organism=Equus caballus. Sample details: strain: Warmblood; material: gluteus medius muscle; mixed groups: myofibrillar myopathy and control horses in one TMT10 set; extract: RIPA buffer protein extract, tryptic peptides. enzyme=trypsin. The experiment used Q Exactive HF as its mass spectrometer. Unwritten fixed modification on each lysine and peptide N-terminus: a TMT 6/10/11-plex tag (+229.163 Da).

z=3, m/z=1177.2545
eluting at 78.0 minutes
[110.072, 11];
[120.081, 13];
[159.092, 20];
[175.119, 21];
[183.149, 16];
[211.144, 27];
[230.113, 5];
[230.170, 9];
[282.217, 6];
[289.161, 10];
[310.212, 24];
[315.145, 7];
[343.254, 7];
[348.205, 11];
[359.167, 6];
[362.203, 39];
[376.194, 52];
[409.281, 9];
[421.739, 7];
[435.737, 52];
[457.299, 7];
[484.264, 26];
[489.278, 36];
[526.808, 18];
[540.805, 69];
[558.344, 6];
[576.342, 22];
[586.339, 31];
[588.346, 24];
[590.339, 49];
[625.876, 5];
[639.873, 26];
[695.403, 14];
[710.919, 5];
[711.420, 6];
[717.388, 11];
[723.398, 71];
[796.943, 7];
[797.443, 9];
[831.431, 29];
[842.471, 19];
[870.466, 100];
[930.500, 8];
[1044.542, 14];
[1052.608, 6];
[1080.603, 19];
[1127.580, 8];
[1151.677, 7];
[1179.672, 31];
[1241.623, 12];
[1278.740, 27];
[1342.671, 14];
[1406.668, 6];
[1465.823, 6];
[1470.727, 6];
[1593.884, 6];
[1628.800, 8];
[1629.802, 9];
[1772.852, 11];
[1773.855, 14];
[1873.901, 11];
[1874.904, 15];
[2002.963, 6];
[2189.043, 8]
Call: LNEHFPLVVWQTGSGTQTNM(ox)NVNEVISNR (prob. 99%)
Chemical formula: C150[13C]4H242N43[15N]O49S; Error: -5.8 ppm; Share of listed intensity explained: 91%; Bonds covered: 20 of 28; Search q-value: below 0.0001; Neutral mass: 3528.742 Da; Residues whose order the peaks leave open: W10-Q11, T12-Q17, T18-M20
Identified fragments: 175.119: y1; 289.161: y2; 376.194: y3; 489.278: y4; 588.346: y5; 717.388: y6; 831.431: y7; 930.500: y8; 1044.542: y9; 1406.668: y12; 343.254: b1; 457.299: b2; 586.339: b3; 723.398: b4; 362.203: b4^2; 870.466: b5; 435.737: b5^2; 484.264: b6^2; 1080.603: b7; 540.805: b7^2; 1179.672: b8; 590.339: b8^2; 1278.740: b9; 639.873: b9^2; 796.943: b11^2; 359.167: y3-17; 1127.580: y10-64; 1241.623: y11-64; 1342.671: y12-64; 1470.727: y13-64; 1628.800: y15-64; 1772.852: y17-64; 1873.901: y18-64; 558.344: a3; 695.403: a4; 842.471: a5; 1052.608: a7; 1151.677: a8; 183.149: int PL-28; 211.144: int PL; 230.113: int QT; 310.212: int PLV; 315.145: int WQ; 409.281: int PLVV; 110.072: immonium H; 120.081: immonium F; 159.092: immonium W; 230.170: whole tag; 797.443: b11^2 iso1; 1629.802: y15-64 iso1; 1773.855: y17-64 iso1; 1874.904: y18-64 iso1